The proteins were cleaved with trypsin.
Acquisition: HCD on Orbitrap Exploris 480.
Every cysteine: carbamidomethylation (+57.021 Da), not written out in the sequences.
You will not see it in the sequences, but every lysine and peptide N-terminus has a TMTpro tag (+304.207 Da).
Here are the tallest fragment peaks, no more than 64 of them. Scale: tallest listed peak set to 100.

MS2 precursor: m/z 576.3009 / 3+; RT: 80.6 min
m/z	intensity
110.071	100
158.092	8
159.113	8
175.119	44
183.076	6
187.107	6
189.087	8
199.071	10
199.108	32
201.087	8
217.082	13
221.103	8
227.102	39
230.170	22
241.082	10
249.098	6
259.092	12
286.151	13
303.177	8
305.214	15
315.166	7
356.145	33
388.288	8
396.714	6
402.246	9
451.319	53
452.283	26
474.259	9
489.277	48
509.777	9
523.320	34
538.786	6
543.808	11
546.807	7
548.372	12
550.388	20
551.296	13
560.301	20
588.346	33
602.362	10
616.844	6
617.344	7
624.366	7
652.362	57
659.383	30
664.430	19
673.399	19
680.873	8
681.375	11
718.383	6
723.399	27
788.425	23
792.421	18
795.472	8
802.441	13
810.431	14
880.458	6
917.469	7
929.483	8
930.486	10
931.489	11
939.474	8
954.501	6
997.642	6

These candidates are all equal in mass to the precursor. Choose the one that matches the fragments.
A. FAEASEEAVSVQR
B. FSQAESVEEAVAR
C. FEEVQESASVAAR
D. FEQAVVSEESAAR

The peptide is FAEASEEAVSVQR (A).

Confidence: near certain
Assigned peaks: 652.362 = b(3)+ | 489.277 = y(4)+ | 175.119 = y(1)+ | 523.320 = b(2)+ | 588.346 = y(5)+ | 659.383 = y(6)+ | 723.399 = b(4)+ | 452.283 = b(1)+ | 788.425 = y(7)+ | 792.421 = b(5)-H2O+ | 305.214 = cleaved tag | 810.431 = b(5)+ | 286.151 = y(2)-NH3+ | 402.246 = y(3)+ | 158.092 = y(1)-NH3+ | 939.474 = b(6)+ | 303.177 = y(2)+ | 917.469 = y(8)+ | 315.166 = int. SVQ | 624.366 = a(3)+